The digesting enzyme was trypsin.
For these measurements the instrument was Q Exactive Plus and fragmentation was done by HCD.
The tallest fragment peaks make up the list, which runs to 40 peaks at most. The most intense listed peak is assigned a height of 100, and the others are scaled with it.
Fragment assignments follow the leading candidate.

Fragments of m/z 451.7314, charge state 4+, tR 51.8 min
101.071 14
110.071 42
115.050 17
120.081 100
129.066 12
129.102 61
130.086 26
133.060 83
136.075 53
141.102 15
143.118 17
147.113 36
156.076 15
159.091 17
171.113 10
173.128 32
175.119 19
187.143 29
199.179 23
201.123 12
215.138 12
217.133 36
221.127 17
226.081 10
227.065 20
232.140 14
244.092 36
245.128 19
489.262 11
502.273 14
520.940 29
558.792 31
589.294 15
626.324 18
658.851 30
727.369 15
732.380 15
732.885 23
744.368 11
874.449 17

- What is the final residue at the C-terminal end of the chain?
  That is lysine (K).

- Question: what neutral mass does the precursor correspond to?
  1802.896 Da [(m/z − 1.00728) × 4].

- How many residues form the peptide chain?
  The peptide is 14 residues long.

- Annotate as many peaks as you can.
  101.071  immonium Q
110.071  immonium H
120.081  immonium F
129.102  y1-H2O
130.086  y1-NH3
147.113  y1
173.128  internal SI-CO
201.123  internal SI
217.133  internal PF-CO
226.081  b2-H2O
227.065  b2-NH3
244.092  b2
245.128  internal PF
489.262  y4
520.940  y12(3+)
558.792  y8(2+)
626.324  y5
658.851  y10(2+)
727.369  y6
732.380  y11(2+)
732.885  y11(2+) iso1
874.449  y7

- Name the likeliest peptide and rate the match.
  1. DQPFSIK[+114.0429]FTHENVK: 99%